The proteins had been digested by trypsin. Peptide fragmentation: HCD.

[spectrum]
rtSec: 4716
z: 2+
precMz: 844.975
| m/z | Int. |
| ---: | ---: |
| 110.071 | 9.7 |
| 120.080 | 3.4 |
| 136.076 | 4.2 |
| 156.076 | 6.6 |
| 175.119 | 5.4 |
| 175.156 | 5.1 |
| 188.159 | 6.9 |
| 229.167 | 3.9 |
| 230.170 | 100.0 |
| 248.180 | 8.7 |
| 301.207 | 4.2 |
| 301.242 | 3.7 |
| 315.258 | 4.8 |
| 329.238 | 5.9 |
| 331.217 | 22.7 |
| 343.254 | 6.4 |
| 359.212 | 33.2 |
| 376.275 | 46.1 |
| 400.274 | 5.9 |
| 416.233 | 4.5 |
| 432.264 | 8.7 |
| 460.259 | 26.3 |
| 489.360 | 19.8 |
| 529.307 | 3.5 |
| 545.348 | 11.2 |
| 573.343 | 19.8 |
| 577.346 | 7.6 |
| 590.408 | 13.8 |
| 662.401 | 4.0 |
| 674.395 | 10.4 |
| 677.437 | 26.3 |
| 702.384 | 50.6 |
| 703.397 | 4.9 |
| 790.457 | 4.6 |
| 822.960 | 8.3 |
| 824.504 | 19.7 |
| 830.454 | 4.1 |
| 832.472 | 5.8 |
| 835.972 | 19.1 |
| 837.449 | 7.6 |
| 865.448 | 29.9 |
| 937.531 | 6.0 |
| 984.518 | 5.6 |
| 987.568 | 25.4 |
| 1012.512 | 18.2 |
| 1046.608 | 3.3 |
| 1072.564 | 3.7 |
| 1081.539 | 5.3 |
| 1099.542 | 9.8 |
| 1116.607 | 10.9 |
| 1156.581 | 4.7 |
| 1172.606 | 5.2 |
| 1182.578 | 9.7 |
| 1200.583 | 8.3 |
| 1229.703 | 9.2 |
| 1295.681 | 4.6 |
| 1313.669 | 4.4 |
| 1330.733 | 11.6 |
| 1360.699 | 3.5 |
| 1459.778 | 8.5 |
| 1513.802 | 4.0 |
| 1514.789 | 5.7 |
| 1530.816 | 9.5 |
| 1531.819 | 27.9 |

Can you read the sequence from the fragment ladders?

Precursor m/z 844.975, charge 2+, neutral mass 1687.935 Da.

From the C-terminus, the y series, with water plus one proton (19.018) as its origin:
y1 376.275: +357.257 = K(+229.16)
y2 489.360: +113.085 = L/I
y3 590.408: +101.048 = T
y4 677.437: +87.029 = S
y5 824.504: +147.067 = F
y6 987.568: +163.064 = Y
y7 1116.607: +129.039 = E
y8 1229.703: +113.096 = L/I
y9 1330.733: +101.030 = T
Last y ion to MH+: 358.21 = E with the terminal +229.16

We read the b series from the N-terminus, starting from a proton (1.007):
b1 359.212: +358.205 = E with the terminal +229.16
b2 460.259: +101.047 = T
b3 573.343: +113.084 = L/I
b4 702.384: +129.041 = E
b5 865.448: +163.064 = Y
b6 1012.512: +147.064 = F
b7 1099.542: +87.030 = S
b8 1200.583: +101.041 = T
b9 1313.669: +113.086 = L/I
From the last b ion to the whole peptide (MH+ - H2O): 357.26 = K(+229.16)

Peptide: [+229.1629]-ETLEYFSTLK[+229.1629] | calculated mass: 1687.944 Da. These steps cannot tell L from I.

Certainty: 99%
Marked peaks: 120.080 Imm-F; 136.076 Imm-Y; 230.170 cleaved tag; 331.217 a1; 359.212 b1; 376.275 y1; 432.264 a2; 460.259 b2; 489.360 y2; 545.348 a3; 573.343 b3; 590.408 y3; 674.395 a4; 677.437 y4; 702.384 b4; 824.504 y5; 835.972 prec-18^2; 837.449 a5; 865.448 b5; 984.518 a6; 987.568 y6; 1012.512 b6; 1081.539 b7-18; 1099.542 b7; 1116.607 y7; 1172.606 a8; 1182.578 b8-18; 1200.583 b8; 1229.703 y8; 1295.681 b9-18; 1313.669 b9; 1330.733 y9